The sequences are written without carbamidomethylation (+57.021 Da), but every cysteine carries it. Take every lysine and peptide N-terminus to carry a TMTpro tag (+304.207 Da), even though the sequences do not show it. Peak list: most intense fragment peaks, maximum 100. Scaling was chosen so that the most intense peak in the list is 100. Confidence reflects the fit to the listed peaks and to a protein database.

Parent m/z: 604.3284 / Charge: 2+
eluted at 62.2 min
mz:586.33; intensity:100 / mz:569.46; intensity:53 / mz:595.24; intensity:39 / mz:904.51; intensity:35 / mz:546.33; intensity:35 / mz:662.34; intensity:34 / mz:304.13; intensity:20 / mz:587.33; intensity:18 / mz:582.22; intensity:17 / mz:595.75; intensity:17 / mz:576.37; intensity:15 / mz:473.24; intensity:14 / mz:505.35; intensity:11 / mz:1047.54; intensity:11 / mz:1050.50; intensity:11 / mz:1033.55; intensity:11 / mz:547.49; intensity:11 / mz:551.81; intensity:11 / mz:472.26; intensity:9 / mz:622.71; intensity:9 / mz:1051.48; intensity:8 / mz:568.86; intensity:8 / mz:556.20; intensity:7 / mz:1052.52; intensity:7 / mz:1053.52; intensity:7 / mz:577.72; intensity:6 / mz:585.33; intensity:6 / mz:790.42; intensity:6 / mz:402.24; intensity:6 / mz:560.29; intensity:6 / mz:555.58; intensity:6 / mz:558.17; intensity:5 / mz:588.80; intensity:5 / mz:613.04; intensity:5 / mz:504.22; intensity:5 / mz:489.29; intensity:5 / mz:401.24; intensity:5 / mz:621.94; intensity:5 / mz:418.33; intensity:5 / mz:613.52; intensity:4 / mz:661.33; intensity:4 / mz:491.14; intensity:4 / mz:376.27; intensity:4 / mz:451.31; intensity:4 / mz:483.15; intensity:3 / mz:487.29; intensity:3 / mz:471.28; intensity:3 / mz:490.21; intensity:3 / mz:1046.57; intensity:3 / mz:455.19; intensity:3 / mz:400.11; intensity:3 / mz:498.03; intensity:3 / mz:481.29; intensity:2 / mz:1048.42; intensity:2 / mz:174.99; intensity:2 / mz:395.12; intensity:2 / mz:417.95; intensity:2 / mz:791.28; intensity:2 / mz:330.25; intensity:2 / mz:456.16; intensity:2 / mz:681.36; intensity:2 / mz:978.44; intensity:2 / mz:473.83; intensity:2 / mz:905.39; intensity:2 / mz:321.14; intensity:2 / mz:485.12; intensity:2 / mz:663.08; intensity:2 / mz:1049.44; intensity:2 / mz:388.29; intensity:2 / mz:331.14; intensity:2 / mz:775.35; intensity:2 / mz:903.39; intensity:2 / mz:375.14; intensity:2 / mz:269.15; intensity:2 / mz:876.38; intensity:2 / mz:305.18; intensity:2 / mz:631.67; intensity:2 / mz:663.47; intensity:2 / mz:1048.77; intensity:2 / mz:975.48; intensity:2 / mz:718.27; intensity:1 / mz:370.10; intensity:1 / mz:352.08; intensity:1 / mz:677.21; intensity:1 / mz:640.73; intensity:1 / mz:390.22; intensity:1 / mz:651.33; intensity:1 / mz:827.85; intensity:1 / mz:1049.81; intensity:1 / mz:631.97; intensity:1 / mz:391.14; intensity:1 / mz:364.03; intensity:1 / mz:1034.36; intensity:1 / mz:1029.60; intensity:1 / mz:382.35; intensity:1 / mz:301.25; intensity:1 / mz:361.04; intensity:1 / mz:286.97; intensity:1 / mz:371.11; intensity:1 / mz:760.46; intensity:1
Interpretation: LEDLEER
How sure: 99%
Formula: C45[13C]7H87N11[15N]2O19
Mass error: +0.5 ppm
Share of listed intensity explained: 27%
Peak annotations: 174.99: y(1); 304.13: y(2); 546.33: y(4); 661.33: y(5); 790.42: y(6); 418.33: b(1); 662.34: b(3); 904.51: b(5); 1033.55: b(6); 595.24: p-H2O 2+; 791.28: y(6) 13C; 905.39: b(5) 13C; 1034.36: b(6) 13C

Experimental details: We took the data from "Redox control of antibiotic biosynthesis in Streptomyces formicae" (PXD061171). The sample analysed here came from Streptomyces formicae. The sample: material: whole-cell biomass; medium: SFM agar; time: 5 days growth. The protease used was trypsin. Fragmentation: CID; instrument: Orbitrap Eclipse. Expect fragment mass errors of up to 0.5 m/z.